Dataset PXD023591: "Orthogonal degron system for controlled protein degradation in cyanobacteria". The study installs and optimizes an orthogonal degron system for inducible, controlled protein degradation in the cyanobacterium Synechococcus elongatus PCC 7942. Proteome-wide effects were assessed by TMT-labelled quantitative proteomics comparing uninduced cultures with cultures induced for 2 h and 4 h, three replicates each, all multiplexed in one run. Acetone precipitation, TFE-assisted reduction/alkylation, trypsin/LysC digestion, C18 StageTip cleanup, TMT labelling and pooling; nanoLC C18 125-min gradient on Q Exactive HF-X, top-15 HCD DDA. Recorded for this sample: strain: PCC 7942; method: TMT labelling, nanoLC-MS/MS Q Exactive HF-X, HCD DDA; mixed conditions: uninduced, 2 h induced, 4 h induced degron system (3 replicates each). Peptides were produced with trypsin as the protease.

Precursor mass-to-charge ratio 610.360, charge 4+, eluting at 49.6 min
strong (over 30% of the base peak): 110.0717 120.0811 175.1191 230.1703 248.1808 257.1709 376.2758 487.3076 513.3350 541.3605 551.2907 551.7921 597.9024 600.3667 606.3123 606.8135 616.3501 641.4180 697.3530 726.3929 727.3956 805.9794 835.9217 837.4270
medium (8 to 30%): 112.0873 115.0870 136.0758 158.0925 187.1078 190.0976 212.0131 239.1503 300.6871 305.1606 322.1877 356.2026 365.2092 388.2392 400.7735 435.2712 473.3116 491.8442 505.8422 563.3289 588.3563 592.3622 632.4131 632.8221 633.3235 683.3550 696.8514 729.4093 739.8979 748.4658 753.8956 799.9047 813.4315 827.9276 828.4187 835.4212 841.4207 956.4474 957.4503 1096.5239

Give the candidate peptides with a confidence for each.
(tmt)-NVK(tmt)PIALSVDDVESHK(tmt)
Certainty: 99%

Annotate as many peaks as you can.
376.2758 y1+ +K(tmt); 513.3350 y2+ +H; 257.1709 y2++; 600.3667 y3+ +S; 300.6871 y3++; 729.4093 y4+ +E; 365.2092 y4++; 400.7735 b3++ +(tmt)-NVK(tmt); 505.8422 b5++ +PI; 541.3605 b6++ +A; 597.9024 b7++ +L; 641.4180 b8++ +S; 748.4658 b10++ +VD; 805.9794 b11++ +D; 356.2026 y4-H2O++; 632.4131 b8-H2O++; 110.0717 imm. H; 230.1703 cleaved tag
Probably co-isolated: (tmt)-GTVEVRDDYQLFR, 3+, precursor 609.66. Ions: 175.1191 y1+; 322.1877 y2+; 388.2392 b2+; 435.2712 y3+; 487.3076 b3+; 563.3289 y4+; 616.3501 b4+; 726.3929 y5+; 841.4207 y6+; 956.4474 y7+